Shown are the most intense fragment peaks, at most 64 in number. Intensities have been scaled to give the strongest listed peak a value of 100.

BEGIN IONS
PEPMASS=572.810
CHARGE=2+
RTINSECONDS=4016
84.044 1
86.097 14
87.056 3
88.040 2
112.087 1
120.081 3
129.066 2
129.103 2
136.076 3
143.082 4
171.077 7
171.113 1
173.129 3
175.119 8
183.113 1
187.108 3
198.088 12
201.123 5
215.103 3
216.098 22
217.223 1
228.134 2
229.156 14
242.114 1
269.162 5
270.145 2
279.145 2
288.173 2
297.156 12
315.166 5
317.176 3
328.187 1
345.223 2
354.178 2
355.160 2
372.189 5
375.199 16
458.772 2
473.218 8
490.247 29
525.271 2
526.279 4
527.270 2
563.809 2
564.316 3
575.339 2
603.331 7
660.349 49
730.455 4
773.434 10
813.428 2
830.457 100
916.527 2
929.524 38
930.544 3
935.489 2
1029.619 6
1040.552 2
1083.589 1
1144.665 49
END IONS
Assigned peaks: immonium L/I (86.097), a1 (87.056), immonium R-NH3 (112.087), internal GL (171.113), internal TV-CO (173.129), y1 (175.119), internal TV-H2O (183.113), b2-H2O (198.088), internal TV (201.123), b2 (216.098), internal GLG (228.134), b3-H2O (297.156), b3 (315.166), b4-H2O (354.178), b4-NH3 (355.160), b4 (372.189), y4-NH3 (473.218), y4 (490.247), b6-NH3 (525.271), parent-H2O²⁺ (563.809), y5 (603.331), y6 (660.349), y7 (773.434), y8-NH3 (813.428), y8 (830.457), y9 (929.524)
Best match: NTVGLGLPMSR (confident)
PTMs: none; Matched intensity: 68%; Bonds covered: 7 of 10; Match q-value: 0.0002; Protein: Clathrin interactor 1 (CLINT1, Q14677); Position in protein: 448-458; Measured neutral mass: 1143.605 Da

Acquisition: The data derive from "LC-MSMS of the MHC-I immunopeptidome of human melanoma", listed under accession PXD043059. Sample source (organism): Homo sapiens. Conditions of this sample: extract: MHC class I immunoprecipitated peptides. The peptides were measured without protease digestion. Instrument used: orbitrap.